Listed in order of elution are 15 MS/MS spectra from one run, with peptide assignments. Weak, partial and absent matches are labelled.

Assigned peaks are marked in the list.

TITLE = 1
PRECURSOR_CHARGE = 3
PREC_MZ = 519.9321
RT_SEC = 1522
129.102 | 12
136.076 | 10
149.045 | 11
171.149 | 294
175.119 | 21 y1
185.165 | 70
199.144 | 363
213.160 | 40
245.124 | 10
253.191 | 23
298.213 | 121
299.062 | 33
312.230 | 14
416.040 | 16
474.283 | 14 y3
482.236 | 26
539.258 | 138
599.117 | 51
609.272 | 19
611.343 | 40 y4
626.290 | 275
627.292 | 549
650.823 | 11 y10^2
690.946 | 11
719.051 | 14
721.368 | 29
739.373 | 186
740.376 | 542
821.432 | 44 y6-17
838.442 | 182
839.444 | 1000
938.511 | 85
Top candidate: KEFGEEQVHIWR - probable, 90%
Likely interfering peptide: VVVLSGGYSR, 2+, precursor 518.79. Ions: b2 (199.144); b3 (298.213); y4 (482.236); y5 (539.258); y6 (626.290); y7 (739.373); y8 (838.442)

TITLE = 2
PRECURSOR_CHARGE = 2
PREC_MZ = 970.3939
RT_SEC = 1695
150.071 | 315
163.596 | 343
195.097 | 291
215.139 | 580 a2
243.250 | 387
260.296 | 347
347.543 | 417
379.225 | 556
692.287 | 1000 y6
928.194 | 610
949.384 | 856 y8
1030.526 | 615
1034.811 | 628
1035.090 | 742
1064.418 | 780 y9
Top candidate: ELEDNFQDEQGEDTDR - possible, 60%

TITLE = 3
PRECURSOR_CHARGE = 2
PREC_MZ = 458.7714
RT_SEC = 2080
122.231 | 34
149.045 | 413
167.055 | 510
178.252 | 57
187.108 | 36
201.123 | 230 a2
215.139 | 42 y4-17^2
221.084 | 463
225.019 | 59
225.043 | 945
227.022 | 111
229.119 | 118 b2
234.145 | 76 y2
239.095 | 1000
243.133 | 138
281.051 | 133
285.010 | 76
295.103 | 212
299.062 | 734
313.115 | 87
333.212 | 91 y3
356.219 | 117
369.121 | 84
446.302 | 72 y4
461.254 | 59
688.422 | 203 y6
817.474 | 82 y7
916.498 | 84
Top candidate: VEIELVSK - probable, 90%

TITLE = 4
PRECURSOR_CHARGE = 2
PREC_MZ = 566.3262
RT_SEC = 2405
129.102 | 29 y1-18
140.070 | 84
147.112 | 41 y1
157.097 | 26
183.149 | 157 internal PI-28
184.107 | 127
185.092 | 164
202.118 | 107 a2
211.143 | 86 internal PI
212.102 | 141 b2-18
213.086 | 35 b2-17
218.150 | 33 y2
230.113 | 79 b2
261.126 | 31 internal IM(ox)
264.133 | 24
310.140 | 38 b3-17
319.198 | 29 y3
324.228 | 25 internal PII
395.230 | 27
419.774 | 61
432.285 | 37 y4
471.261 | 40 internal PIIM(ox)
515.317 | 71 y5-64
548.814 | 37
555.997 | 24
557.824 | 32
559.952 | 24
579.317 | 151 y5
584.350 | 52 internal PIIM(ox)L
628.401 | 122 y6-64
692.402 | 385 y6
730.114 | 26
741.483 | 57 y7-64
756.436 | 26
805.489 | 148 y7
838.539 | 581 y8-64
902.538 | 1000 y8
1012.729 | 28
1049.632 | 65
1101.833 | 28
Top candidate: QTPIIM(ox)LTAK - confident, 99%

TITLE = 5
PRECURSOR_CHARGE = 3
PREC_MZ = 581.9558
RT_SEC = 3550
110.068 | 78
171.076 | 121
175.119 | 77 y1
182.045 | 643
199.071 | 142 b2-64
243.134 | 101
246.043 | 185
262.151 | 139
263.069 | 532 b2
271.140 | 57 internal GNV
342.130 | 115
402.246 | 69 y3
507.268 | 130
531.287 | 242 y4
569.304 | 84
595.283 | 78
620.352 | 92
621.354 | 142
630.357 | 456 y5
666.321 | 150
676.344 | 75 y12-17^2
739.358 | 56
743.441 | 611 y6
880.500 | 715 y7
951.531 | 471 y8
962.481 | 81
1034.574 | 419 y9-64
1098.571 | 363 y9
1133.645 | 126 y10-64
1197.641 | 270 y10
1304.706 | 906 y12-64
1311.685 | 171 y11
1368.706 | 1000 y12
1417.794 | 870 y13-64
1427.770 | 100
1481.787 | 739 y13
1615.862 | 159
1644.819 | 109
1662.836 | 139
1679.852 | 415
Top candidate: DM(ox)LGNVM(ox)AHLVENIR - confident, 99%

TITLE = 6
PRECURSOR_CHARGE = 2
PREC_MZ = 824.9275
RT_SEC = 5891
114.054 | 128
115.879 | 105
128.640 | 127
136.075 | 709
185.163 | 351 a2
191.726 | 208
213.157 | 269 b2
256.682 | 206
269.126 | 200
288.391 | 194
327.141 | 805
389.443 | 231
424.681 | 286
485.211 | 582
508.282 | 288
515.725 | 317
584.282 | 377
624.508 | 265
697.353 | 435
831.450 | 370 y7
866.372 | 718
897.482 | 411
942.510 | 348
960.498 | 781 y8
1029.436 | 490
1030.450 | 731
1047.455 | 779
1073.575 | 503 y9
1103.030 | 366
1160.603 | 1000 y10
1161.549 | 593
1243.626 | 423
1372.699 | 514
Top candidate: VLEM(ox)SIEELDLSVR - probable, 90%

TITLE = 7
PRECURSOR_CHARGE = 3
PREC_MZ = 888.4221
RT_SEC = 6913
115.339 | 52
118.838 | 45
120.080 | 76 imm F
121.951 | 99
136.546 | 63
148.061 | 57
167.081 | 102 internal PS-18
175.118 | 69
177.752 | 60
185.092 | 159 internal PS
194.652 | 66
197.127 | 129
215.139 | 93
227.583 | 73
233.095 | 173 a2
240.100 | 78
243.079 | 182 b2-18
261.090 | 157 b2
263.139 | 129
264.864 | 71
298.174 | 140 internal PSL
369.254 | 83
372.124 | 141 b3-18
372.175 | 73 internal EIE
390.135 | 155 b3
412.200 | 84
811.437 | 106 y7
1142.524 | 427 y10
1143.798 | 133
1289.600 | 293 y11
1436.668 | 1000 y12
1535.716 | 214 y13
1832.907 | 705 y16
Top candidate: EMEIEQAPSLVFFSEDVHEEGLK - probable, 90%

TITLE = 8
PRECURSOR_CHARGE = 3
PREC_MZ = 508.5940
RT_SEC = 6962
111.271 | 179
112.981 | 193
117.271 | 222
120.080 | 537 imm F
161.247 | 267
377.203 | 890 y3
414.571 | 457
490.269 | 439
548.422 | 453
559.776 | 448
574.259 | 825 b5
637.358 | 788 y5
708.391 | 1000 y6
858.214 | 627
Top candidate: M(ox)PISELEAFLTEK - probable, 90%

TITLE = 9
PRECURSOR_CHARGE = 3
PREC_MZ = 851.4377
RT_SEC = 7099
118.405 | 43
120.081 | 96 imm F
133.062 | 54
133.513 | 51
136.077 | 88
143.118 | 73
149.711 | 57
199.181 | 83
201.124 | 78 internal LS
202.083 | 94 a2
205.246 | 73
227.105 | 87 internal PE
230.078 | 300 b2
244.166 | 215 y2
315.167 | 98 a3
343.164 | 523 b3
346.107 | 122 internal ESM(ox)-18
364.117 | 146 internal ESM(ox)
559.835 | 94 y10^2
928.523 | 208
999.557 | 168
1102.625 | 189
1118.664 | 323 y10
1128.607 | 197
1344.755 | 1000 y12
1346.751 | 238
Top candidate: NDIILESM(ox)EFPEPVIHLSVEPK - possible, 60%

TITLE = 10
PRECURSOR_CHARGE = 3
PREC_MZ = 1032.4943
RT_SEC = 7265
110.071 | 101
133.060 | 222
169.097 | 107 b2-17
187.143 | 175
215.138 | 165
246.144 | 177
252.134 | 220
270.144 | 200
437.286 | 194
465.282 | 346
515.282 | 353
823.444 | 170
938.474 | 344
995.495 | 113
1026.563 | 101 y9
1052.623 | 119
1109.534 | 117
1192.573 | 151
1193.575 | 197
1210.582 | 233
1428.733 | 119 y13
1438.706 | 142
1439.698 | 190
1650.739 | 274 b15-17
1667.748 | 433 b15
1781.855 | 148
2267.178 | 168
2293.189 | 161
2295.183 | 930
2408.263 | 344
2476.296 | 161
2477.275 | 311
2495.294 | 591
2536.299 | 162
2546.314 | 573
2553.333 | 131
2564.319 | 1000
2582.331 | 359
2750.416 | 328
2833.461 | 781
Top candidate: GKENAFFDPNTEM(ox)GLTETAYQFTAGVLK - possible, 60%

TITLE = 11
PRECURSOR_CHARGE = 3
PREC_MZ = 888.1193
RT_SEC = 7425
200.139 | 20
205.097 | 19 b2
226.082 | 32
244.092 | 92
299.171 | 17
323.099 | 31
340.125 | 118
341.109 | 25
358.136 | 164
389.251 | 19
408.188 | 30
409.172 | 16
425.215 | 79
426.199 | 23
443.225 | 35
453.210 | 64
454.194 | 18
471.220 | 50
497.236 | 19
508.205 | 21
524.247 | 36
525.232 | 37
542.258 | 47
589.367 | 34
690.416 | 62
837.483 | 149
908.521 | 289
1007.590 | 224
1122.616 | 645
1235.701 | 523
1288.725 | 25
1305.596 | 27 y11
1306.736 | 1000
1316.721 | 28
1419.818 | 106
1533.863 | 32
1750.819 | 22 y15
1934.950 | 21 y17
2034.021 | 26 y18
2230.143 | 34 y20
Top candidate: FGVEPVVAINAFIHDTDAEVEYVK - probable, 90%
Likely interfering peptide: ENNIAIDVAFTSLLTR, 2+, precursor 888.98. Ions: b2 (244.092); b3 (358.136); y3 (389.251); b4 (471.220); b5 (542.258); y5 (589.367); y6 (690.416); y7 (837.483); y8 (908.521); y9 (1007.590); y10 (1122.616); y11 (1235.701); y12 (1306.736); y13 (1419.818); y14 (1533.863)

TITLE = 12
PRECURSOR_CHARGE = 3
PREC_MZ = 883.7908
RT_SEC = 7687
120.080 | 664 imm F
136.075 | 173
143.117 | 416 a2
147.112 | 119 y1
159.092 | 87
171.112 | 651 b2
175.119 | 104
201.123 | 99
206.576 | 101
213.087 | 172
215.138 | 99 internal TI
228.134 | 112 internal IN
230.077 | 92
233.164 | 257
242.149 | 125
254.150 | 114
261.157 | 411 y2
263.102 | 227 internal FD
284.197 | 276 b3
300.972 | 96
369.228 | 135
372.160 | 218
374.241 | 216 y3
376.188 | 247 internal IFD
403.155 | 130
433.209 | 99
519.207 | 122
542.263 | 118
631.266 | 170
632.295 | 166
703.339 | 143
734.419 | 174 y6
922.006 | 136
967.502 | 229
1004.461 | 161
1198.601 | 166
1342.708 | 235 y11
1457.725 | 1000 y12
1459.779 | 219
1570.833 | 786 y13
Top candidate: AVIFDFDGTIIDTEQHLFNVINK - probable, 90%

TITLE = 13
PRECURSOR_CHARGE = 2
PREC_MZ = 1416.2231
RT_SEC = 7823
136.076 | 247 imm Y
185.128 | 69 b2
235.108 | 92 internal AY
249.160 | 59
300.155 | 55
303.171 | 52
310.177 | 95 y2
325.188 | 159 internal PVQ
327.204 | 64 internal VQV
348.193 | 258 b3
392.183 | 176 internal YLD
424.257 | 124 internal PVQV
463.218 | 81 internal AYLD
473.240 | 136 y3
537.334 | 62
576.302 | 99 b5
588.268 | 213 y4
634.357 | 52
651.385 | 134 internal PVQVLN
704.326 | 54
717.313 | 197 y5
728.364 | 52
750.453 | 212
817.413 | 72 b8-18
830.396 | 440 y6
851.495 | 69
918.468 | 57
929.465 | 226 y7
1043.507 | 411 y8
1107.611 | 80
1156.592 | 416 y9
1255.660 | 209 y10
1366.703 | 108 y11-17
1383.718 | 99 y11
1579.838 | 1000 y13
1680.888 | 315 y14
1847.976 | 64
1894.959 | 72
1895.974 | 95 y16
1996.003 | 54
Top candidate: LAYLDSTATSQTPVQVLNVLEDYYK - confident, 99%

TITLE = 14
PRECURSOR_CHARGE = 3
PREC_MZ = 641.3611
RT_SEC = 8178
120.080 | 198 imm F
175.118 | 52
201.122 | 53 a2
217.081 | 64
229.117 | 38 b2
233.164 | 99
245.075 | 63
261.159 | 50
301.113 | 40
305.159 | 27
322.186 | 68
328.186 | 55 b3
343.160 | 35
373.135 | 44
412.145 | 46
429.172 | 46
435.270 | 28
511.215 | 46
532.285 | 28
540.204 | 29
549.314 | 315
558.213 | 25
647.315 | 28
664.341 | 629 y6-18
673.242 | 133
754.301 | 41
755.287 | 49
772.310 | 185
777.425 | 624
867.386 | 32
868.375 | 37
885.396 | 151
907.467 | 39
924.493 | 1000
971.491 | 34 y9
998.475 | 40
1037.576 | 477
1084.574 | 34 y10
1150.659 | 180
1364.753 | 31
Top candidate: DIVLIGAGVLSTTFGSMLK - possible, 60%

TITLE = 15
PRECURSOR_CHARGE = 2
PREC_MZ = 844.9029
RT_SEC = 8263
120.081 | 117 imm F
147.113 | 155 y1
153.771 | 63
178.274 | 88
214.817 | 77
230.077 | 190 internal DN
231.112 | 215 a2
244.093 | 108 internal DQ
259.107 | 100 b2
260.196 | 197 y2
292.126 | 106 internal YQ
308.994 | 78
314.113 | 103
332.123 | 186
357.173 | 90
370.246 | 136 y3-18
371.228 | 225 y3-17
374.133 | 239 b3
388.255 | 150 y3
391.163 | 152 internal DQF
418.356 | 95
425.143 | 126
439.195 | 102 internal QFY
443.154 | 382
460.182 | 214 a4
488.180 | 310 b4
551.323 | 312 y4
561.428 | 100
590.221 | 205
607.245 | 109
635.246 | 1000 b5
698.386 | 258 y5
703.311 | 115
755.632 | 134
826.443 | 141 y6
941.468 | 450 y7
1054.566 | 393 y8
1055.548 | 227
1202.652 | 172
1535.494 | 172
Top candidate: (pyro)-QFDNFLDQFYQIK - confident, 99%

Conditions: The biological material was derived from Staphylococcus aureus. 100 µg protein reduced (DTT), alkylated (iodoacetamide), trypsin digested, C18 cleaned; 500 ng on 50 cm PepMap C18 nanoLC, 155 min gradient; Orbitrap Fusion Lumos DDA, HCD, MS1 120k, MS2 30k. Protease: trypsin. Acquisition instrument: Orbitrap Fusion Lumos.